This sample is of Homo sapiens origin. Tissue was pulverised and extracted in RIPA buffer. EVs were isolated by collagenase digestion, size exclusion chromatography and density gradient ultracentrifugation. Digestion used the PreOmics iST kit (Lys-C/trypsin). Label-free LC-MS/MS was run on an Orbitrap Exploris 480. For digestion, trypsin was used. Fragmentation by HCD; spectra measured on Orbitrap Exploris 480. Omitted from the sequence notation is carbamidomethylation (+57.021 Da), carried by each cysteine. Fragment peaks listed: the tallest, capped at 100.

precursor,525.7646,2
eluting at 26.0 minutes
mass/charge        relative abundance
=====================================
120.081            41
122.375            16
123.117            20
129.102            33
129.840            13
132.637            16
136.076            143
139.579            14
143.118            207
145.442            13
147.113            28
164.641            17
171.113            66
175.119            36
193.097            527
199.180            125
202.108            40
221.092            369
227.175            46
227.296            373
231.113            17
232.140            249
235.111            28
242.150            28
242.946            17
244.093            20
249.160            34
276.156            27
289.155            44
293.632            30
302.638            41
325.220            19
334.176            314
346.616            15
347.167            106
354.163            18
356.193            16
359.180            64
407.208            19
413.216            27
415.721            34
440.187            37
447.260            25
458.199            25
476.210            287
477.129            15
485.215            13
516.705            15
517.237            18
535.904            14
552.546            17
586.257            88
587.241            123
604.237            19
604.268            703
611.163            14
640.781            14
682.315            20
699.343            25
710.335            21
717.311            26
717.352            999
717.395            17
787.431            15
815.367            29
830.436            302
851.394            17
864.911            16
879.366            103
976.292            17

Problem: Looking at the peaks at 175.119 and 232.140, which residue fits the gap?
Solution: A gap of 57.021 fits glycine (G), residue mass 57.021.

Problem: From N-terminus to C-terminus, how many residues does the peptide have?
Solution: The peptide has 9 residues.

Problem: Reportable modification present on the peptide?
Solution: Nope.

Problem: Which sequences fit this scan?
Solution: GYILQEDGR 99%

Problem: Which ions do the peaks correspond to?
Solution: 136.076 imm. Y; 175.119 y1; 193.097 a2; 199.180 internal IL-CO; 221.092 b2; 227.175 internal IL; 232.140 y2; 242.150 internal LQ; 293.632 y5-H2O 2+; 302.638 y5 2+; 334.176 b3; 347.167 y3; 359.180 y6 2+; 407.208 y7-NH3 2+; 415.721 y7 2+; 447.260 b4; 458.199 y4-H2O; 476.210 y4; 586.257 y5-H2O; 587.241 y5-NH3; 604.268 y5; 699.343 y6-H2O; 717.352 y6; 830.436 y7

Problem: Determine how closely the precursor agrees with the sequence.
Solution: m/z calculated: 525.7644. Resulting error: +0.5 ppm.

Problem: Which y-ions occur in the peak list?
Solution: y1, y2, y3, y4, y5, y6 and y7.